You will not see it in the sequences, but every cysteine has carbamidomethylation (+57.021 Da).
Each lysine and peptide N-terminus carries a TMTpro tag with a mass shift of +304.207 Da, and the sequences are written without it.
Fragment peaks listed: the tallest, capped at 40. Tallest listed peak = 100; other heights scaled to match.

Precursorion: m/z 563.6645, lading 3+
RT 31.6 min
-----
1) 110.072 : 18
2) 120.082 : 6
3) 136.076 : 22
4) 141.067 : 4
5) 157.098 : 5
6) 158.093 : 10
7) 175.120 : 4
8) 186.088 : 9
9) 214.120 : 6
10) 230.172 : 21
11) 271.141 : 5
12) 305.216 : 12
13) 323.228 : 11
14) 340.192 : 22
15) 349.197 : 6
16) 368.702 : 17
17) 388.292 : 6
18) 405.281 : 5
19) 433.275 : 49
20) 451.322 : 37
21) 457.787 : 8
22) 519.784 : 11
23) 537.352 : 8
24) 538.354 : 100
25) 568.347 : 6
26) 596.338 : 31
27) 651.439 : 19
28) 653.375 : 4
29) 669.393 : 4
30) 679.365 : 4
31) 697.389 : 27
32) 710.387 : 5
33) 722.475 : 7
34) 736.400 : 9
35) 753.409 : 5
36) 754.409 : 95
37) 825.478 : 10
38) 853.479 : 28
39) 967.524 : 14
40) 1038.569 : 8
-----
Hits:
1. QYTGVNAISK 0.90
Chemical formula: C63[13C]14H127N15[15N]4O22; Theoretical neutral mass: 1687.9754 Da; Explained intensity: 76%; Bonds covered: 9 of 9; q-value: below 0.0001; Protein match: Actin-related protein 3 (Actr3, Q99JY9); Neutral mass: 1687.972 Da; Residues whose order the peaks leave open: none
Identified fragments: {"Imm-Y": 136.076, "GV internal": 157.098, "NA-CO internal": 158.093, "NA internal": 186.088, "VN internal": 214.120, "GVN internal": 271.141, "cleaved tag": 305.216, "a1": 405.281, "b1": 433.275, "y1": 451.322, "y2": 538.354, "a2": 568.347, "b2": 596.338, "y3": 651.439, "a3": 669.393, "b3": 697.389, "y4": 722.475, "b4-H2O": 736.400, "b4": 754.409, "a5": 825.478, "b5": 853.479, "b6": 967.524, "b7": 1038.569}

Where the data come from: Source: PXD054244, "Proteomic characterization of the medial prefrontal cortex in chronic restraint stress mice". Sample from Mus musculus. The sample: material: medial prefrontal cortex. Proteins were subjected to digestion with trypsin. The mass spectrometer was Orbitrap Fusion Lumos.